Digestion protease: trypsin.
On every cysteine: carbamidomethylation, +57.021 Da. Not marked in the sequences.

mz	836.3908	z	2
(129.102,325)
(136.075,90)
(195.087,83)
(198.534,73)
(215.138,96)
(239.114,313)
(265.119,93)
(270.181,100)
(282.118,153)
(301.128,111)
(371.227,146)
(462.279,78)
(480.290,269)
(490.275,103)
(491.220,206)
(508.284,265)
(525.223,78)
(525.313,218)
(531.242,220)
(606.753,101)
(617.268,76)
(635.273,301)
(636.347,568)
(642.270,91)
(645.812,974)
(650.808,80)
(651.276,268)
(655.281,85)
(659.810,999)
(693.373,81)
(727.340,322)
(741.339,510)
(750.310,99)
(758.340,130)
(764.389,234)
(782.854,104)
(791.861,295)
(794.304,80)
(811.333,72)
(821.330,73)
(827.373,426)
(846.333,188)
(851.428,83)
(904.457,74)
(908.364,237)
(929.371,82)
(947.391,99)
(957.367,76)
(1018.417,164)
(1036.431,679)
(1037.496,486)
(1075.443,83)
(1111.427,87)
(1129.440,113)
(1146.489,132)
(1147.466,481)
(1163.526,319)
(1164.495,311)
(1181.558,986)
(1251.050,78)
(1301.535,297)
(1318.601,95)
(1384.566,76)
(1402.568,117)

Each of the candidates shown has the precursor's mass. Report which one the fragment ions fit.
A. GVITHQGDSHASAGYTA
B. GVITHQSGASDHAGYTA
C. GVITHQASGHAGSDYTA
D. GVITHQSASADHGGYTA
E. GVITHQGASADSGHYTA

E, GVITHQGASADSGHYTA. b and y ions matched in the spectrum: 14 for A, 15 for B, 15 for C, 13 for D and 22 for E.

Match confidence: very high
Peak labels:
491.220	y4
635.273	y6 +SG
750.310	y7 +D
821.330	y8 +A
908.364	y9 +S
1036.431	y11 +GA
1164.495	y12 +Q
1301.535	y13 +H
651.276	y13++
758.340	y15++ +IT
270.181	b3 +GVI
371.227	b4 +T
508.284	b5 +H
636.347	b6 +Q
693.373	b7 +G
851.428	b9 +AS
1037.496	b11 +AD
1181.558	b13 +SG
1318.601	b14 +H
659.810	b14++
741.339	b15++ +Y
791.861	b16++ +T
617.268	y6-H2O
1018.417	y11-H2O
1146.489	y12-H2O
1147.466	y12-NH3
642.270	y13-H2O++
1384.566	y14-H2O
490.275	b5-H2O
904.457	b10-H2O
1163.526	b13-H2O
650.808	b14-H2O++
782.854	b16-H2O++
129.102	a2
480.290	a5
827.373	prec-H2O++
195.087	int. GH
215.138	int. IT
239.114	int. TH
265.119	int. YT
282.118	int. SGH
301.128	int. HY
136.075	Imm-Y